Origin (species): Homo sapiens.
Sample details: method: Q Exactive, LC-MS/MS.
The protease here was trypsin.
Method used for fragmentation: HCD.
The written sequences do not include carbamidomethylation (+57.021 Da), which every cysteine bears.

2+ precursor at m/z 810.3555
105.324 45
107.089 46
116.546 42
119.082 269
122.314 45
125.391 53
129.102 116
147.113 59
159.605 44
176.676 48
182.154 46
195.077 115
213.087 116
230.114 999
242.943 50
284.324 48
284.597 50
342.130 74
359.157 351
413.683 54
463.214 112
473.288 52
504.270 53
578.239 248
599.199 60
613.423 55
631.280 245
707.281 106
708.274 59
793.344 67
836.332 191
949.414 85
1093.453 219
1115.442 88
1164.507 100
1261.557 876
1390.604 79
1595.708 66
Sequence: TQEPAGSLEEN[+0.9840]NSDK
Certainty: 0.90
Also possible: TQEPAGSLEENN[+0.9840]SDK [0.05]
Same sequence; the site is what is uncertain.
Mods: deamidation on N11 | Error: +0.4 ppm | Share of listed intensity explained: 73% | Cleavages seen: 10 of 14 | Protein: Cyclin-dependent kinase 12 (CDK12, Q9NYV4) | Order not shown by the fragments: T1-Q2, G6-S7, N12-D14
Fragment assignments under the best match: 230.114 (b2) | 1261.557 (y12) | 359.157 (b3) | 578.239 (y5) | 631.280 (y12²⁺) | 1093.453 (y10) | 836.332 (y7) | 129.102 (y1-H2O) | 213.087 (b2-NH3) | 463.214 (y4) | 707.281 (y6) | 1164.507 (y11) | 949.414 (y8) | 1390.604 (y13) | 342.130 (b3-NH3) | 147.113 (y1)